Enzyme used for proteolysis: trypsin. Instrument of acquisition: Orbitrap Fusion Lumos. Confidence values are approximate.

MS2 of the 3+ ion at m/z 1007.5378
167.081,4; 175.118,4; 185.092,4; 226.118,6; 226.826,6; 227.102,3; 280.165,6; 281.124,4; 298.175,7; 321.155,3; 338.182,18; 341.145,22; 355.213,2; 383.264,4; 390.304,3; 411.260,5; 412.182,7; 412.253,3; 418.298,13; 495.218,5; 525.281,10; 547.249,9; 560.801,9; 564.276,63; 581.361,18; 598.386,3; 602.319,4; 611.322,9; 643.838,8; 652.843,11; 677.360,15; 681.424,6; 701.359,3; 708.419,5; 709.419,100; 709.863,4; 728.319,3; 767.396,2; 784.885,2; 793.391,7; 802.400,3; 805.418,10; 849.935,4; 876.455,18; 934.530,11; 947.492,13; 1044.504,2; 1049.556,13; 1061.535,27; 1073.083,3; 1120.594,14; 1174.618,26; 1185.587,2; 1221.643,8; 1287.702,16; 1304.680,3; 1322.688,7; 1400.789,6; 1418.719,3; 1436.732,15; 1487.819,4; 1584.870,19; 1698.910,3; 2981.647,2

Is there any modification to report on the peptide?
Yes, namely a TMTpro tag on the N-terminus.

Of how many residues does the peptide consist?
Number of residues: 24.

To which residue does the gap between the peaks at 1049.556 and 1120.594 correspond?
Spacing 71.038 -> alanine (A), residue mass 71.037.

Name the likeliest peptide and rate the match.
* [TMTpro]-LYQPQDATTNPSLILNAAQIPEYR 99%

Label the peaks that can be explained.
y1 175.12, y2 338.18, y4 564.28, y5 677.36, y6 805.42, y7 876.46, y8 947.49, y9 1061.54, y10 1174.62, y11 1287.70, y12 1400.79, y13 1487.82, y14 1584.87, y15 1698.91, b1 418.30, b2 581.36, b3 709.42, b5 934.53, b6 1049.56, b7 1120.59, b8 1221.64, b9 1322.69, b10 1436.73, y2-NH3 321.16, y4-NH3 547.25, y9-NH3 1044.50, b9-H2O 1304.68, b10-H2O 1418.72, a1 390.30, a3 681.42, internal PS-H2O 167.08, internal PS 185.09, internal QP 226.12, internal PE 227.10, internal PSL-H2O 280.17, internal PSL 298.18, internal PQD 341.15, internal PSLI 411.26, internal PQDA 412.18, internal ILNA 412.25